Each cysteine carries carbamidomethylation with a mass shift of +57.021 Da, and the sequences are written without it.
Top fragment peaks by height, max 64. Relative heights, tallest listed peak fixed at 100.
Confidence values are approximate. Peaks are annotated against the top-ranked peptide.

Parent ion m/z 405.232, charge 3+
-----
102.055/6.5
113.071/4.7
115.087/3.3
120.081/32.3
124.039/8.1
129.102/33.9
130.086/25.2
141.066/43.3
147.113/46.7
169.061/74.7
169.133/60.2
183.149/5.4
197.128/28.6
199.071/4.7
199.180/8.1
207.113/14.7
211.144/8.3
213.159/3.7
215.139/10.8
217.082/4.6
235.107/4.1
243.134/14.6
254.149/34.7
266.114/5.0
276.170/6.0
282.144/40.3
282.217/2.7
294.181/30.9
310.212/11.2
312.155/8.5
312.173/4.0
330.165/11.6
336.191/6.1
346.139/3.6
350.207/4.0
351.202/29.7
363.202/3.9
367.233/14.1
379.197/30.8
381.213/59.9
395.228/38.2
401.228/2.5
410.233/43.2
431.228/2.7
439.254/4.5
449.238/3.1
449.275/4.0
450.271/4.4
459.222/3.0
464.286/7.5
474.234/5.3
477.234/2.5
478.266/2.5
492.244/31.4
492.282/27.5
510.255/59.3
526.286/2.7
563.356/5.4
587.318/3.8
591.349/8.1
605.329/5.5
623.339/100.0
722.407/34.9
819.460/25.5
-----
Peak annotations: 623.339 is y5, 169.061 is b2, 169.133 is PV-28 internal, 381.213 is y3, 510.255 is y4, 147.113 is y1, 141.066 is a2, 410.233 is y7^2+, 282.144 is b3, 395.228 is b4, 722.407 is y6, 254.149 is a3, 129.102 is y1-18, 120.081 is immonium F, 492.244 is y4-18, 294.181 is y2, 197.128 is PV internal, 492.282 is b5, 819.460 is y7, 130.086 is y1-17, 207.113 is SF-28 internal, 243.134 is LE internal, 367.233 is a4, 330.165 is LES internal, 310.212 is LPV internal, 215.139 is LE-28 internal, 312.155 is LES-18 internal, 211.144 is LP internal, 591.349 is b6, 464.286 is a5, 102.055 is immonium E, 276.170 is y2-18, 605.329 is y5-18, 563.356 is a6, 183.149 is LP-28 internal, 199.071 is ES-18 internal, 217.082 is ES internal, 439.254 is PVLE internal, 235.107 is SF internal, 312.173 is y5^2+, 363.202 is y3-18, 213.159 is VL internal, 526.286 is PVLES internal, 477.234 is LESF internal, 401.228 is y7-18^2+
Assignment: (-17.03)-QGLLPVLESFK - very high, 99%
Monoisotopic mass: 1212.6754 Da; Intensity explained: 89%; Protein: Apolipoprotein A-I (APOA1, P02647); Location: 240-250; Observed mass: 1212.674 Da; Residues whose order the peaks leave open: Q1-G2

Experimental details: Taxon: Homo sapiens. Sample details: extract: depleted plasma, basic reversed-phase peptide fraction; fraction: 7. The sample was digested using trypsin. Acquired with HCD fragmentation.